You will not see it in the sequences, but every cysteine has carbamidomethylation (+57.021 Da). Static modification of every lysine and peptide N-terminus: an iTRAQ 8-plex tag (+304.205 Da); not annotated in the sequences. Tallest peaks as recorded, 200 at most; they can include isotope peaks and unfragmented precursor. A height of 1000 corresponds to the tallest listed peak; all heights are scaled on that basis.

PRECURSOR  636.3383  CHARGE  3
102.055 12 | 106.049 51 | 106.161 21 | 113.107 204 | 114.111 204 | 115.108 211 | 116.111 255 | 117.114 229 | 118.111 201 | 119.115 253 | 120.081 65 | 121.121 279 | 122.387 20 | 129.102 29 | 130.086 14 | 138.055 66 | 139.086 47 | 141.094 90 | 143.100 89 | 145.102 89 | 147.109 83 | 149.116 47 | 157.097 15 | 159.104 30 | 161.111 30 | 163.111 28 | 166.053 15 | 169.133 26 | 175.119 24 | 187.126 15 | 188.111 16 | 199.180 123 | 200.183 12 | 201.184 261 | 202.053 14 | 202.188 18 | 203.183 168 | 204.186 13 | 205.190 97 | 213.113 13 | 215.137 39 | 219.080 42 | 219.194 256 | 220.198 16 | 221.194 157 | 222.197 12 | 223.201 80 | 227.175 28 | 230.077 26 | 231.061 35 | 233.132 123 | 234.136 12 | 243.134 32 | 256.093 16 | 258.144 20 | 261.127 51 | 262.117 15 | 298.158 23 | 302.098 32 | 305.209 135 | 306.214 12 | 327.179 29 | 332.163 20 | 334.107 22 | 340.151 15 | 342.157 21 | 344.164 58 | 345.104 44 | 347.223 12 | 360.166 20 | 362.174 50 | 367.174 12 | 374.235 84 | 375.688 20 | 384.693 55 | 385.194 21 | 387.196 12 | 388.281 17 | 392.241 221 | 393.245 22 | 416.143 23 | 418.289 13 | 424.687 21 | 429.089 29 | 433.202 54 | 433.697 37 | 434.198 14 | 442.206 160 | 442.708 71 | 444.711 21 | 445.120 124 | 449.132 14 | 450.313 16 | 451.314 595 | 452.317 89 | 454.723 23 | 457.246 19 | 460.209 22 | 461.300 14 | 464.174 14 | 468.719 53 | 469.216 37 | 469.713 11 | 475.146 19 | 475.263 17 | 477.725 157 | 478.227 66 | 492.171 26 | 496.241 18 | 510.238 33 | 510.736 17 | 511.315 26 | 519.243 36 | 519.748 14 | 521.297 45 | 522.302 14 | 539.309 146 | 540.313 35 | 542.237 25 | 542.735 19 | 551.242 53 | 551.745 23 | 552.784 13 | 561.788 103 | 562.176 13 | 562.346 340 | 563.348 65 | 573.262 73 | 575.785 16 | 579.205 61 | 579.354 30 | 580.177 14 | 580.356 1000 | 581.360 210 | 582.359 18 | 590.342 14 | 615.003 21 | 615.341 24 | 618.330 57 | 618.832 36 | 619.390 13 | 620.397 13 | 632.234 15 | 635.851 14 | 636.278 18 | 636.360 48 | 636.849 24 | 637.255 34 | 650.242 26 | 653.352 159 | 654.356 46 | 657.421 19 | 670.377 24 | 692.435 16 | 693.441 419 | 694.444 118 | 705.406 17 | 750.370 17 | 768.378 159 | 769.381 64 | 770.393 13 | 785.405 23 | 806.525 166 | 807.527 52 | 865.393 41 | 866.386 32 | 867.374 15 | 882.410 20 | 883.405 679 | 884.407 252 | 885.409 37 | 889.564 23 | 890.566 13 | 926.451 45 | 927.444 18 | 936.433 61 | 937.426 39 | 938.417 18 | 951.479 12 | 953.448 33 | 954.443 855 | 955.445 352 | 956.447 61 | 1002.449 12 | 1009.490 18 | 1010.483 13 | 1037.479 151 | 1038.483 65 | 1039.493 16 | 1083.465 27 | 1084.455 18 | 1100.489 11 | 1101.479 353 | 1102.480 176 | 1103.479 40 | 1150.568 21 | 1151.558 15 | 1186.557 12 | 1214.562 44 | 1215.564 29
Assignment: SFNDDAM[Oxidation]LIEK
Conf.: secure
Alternative assignments: none in contention
Precursor mass error: -1.9 ppm
Matched intensity: 69%
Bonds covered: 10 of 10
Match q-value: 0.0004
Protein match: Methylcrotonoyl-CoA carboxylase subunit alpha, mitochondrial (Mccc1, Q5I0C3)
Location: 234-244
Precursor neutral mass: 1905.993 Da
Residues whose order the peaks leave open: none
Fragment matches: imm(E) 102.055, reporter 113.107, reporter 114.111, reporter 115.108, reporter 116.111, reporter 117.114, reporter 118.111, reporter 119.115, reporter 121.121, int LI-CO 199.180, int LI-CO M+1 200.183, int IE-CO 215.137, int AM[Oxidation] 219.080, int LI 227.175, int ND 230.077, int DD 231.061, int M[Oxidation]L-CO 233.132, int M[Oxidation]L-CO M+1 234.136, int IE 243.134, int M[Oxidation]L 261.127, int FN 262.117, int DDA 302.098, whole tag 305.209, whole tag M+1 306.214, int AM[Oxidation]L 332.163, int DAM[Oxidation] 334.107, int NDD 345.104, y3 2+ 347.223, b1 392.241, b1 M+1 393.245, int NDDA 416.143, int DDAM[Oxidation] 449.132, y1 451.314, y1 M+1 452.317, int FNDD 492.171, a2 511.315, b2-H2O 521.297, b2-H2O M+1 522.302, b2 539.309, b2 M+1 540.313, y2-H2O 562.346, y2-H2O M+1 563.348, y2 580.356, y2 M+1 581.360, y2 M+2 582.359, prec-CH4SO 3+ 615.003, prec-CH4SO 3+ M+1 615.341, b3 653.352, b3 M+1 654.356, y3 693.441, y3 M+1 694.444, b4-H2O 750.370, b4 768.378, b4 M+1 769.381, b4 M+2 770.393, y4 806.525, y4 M+1 807.527, b5-H2O 865.393, b5-NH3 866.386, b5 883.405, b5 M+1 884.407, b5 M+2 885.409, y5-CH4SO 889.564, y5-CH4SO M+1 890.566, a6 926.451, a6 M+1 927.444, b6-H2O 936.433, b6-H2O M+1 937.426, b6-H2O M+2 938.417, b6 954.443, b6 M+1 955.445, b6 M+2 956.447, b7-CH4SO 1037.479, b7-CH4SO M+1 1038.483, b7-CH4SO M+2 1039.493, b7-H2O 1083.465, b7-NH3 1084.455, b7 1101.479, b7 M+1 1102.480, b7 M+2 1103.479, b8-CH4SO 1150.568, b8-CH4SO M+1 1151.558, a8 1186.557, b8 1214.562, b8 M+1 1215.564

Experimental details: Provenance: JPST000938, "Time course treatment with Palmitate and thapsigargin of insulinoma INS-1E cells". Material from Rattus rattus was analysed. The sample: material: INS-1E insulinoma cells; strain: INS-1E. Proteolysis was carried out with trypsin. Peptides were fragmented with HCD and the spectra were recorded on LTQ Orbitrap Velos.